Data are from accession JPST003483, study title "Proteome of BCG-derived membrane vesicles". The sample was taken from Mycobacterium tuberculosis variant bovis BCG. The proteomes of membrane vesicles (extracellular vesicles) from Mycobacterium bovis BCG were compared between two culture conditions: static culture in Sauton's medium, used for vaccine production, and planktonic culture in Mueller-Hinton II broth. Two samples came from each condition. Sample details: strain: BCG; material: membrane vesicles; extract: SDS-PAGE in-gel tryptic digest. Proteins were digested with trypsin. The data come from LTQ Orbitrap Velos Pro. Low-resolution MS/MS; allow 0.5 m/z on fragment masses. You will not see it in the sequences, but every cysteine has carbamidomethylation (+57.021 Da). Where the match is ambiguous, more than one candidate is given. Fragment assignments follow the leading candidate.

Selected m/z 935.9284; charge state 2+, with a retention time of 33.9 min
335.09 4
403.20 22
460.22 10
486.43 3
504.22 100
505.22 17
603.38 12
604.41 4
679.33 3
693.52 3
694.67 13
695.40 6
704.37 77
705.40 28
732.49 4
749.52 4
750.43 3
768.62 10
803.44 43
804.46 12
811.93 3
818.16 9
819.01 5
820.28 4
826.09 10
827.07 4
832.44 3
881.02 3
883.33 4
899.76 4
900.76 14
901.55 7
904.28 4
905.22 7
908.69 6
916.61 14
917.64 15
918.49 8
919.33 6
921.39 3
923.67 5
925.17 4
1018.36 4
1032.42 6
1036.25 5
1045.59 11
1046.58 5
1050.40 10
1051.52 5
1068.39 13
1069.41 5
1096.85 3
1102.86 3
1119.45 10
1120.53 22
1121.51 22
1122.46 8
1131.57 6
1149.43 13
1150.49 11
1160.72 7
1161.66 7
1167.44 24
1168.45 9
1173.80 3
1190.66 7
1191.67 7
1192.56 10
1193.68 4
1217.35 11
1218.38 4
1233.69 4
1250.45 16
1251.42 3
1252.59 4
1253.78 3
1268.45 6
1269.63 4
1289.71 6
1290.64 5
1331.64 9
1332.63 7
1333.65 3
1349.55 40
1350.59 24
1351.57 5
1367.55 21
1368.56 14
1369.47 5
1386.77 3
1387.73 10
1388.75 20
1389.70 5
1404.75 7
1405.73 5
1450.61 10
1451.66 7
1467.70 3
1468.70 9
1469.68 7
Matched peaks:
403.20 y3 +PMR
504.22 y4 +T
603.38 y5 +V
704.37 y6 +T
803.44 y7 +V
916.61 y8 +I
1045.59 y9 +E
1160.72 y10 +D
1289.71 y11 +E
1404.75 y12 +D
1068.39 b9
1167.44 b10 +V
1268.45 b11 +T
1367.55 b12 +V
1468.70 b13 +T
1387.73 y12-NH3
1050.40 b9-H2O
1149.43 b10-H2O
1250.45 b11-H2O
1349.55 b12-H2O
1450.61 b13-H2O
505.22 y4 13C
604.41 y5 13C
705.40 y6 13C
804.46 y7 13C
1046.58 y9 13C
1051.52 b9-H2O 13C
1069.41 b9 13C
1150.49 b10-H2O 13C
1168.45 b10 13C
1251.42 b11-H2O 13C
1269.63 b11 13C
1290.64 y11 13C
1350.59 b12-H2O 13C
1368.56 b12 13C
1405.73 y12 13C
1451.66 b13-H2O 13C
1469.68 b13 13C
Best candidate: MSTFDEDEIVTVTPMR
Estimated confidence: high, 99%
Modifications: none
Calculated monoisotopic mass: 1869.8489 Da
Precursor error: -3.5 ppm
Intensity explained: 61%
Backbone bonds with an ion: 10 of 15
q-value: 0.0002
Precursor neutral mass: 1869.842 Da
Order taken from the database: M1-F4, P14-R16